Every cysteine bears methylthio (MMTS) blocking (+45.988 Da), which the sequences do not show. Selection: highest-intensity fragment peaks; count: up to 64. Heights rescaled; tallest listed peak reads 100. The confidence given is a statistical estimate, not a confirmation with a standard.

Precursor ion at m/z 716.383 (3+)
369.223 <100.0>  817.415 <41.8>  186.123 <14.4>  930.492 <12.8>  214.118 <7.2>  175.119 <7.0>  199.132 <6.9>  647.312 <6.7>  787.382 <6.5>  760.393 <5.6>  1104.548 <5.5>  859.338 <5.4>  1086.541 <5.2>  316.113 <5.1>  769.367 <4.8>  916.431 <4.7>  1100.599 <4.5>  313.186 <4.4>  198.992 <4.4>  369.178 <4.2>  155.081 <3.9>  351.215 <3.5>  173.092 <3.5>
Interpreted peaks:
| m/z | ion |
|---|---|
| 369.223 | y3 |
| 817.415 | y7 |
| 930.492 | y8 |
| 175.119 | y1 |
| 647.312 | y5 |
| 787.382 | b8 |
| 760.393 | y6 |
| 1104.548 | b11 |
| 1086.541 | b11-H2O |
| 769.367 | b8-H2O |
| 916.431 | b9-H2O |
| 1100.599 | y10 |
| 155.081 | b2-H2O |
| 351.215 | y3-H2O |
| 173.092 | b2 |
Ranking:
1. ATAESDLVFLGLIGIYDPPR, very strong, 99%
Calculated mass: 2146.1310 Da | Matched intensity: 81% | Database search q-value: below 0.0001 | Neutral mass: 2146.127 Da | Order not fixed by the main ion series: A1-T2, A3-V8, F9-L10, Y16-D17

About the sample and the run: Species: Saccharomyces cerevisiae. Sample conditions: material: whole cell lysate, affinity pulldown eluate; medium: YPD; time: mid-exponential phase. Digestion protease: trypsin. Mass spectrometer used: Q Exactive.